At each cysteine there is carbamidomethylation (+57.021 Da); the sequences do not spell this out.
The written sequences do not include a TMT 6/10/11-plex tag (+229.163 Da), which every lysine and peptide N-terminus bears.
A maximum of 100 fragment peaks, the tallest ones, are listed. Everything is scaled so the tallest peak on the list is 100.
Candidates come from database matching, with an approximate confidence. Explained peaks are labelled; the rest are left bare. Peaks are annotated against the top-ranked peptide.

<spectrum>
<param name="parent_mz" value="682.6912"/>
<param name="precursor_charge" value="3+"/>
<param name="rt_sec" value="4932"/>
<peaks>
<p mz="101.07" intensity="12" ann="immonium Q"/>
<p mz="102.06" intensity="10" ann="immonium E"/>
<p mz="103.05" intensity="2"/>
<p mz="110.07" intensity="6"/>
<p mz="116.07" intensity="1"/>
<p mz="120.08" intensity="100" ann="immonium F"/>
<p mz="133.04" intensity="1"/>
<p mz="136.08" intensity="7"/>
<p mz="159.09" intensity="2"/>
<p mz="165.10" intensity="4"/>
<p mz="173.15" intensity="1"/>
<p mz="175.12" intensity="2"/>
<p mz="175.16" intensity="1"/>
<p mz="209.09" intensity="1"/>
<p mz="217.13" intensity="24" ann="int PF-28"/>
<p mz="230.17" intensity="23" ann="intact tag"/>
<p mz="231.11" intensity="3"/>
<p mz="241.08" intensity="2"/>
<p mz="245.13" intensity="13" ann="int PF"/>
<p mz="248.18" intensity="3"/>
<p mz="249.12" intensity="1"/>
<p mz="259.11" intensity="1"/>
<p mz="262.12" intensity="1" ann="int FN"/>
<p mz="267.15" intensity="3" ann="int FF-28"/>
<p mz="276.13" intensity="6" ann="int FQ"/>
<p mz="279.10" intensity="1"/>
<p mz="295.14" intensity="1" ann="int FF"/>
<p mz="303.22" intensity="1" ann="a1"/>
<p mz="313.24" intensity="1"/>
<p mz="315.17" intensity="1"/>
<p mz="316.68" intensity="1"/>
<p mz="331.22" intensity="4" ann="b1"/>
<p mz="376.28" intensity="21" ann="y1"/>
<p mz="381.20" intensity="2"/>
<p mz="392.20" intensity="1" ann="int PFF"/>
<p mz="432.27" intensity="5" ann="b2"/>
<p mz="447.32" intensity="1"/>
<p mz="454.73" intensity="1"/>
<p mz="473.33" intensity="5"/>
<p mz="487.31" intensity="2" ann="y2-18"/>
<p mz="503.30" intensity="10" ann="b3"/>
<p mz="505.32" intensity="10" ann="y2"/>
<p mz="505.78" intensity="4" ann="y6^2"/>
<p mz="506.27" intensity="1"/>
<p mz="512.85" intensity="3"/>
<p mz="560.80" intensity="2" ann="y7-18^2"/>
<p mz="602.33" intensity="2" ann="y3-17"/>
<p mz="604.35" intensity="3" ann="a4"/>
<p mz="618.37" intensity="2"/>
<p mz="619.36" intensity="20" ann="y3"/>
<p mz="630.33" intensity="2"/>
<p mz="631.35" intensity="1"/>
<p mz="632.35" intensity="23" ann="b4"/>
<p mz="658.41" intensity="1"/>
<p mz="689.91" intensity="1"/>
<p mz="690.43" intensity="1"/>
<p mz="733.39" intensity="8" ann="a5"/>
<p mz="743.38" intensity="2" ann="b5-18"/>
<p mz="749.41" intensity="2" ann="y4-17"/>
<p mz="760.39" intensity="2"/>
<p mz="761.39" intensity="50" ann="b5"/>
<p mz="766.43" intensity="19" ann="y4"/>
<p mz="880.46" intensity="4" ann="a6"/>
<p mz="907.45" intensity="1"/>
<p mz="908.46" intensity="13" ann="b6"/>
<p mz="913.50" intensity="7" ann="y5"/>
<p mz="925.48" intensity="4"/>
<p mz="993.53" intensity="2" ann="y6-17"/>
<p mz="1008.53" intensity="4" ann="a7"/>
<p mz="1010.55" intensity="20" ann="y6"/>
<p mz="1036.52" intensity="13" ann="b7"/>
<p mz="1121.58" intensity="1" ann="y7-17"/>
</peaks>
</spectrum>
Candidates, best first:
#1 TTAEEFQPFFNEK (prob. 99%)
PTMs: only the fixed ones
Chemical formula: C89[13C]8H142N18[15N]2O28
Monoisotopic mass: 2045.0512 Da
Precursor error: +0.3 ppm
Bonds covered: 12 of 12
Species: Canis lupus

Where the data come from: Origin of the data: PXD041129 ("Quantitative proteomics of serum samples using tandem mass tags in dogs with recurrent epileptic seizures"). This sample is of Canis lupus origin. Conditions of this sample: material: serum. The digesting enzyme was trypsin. The mass spectrometer used for acquisition was Q Exactive.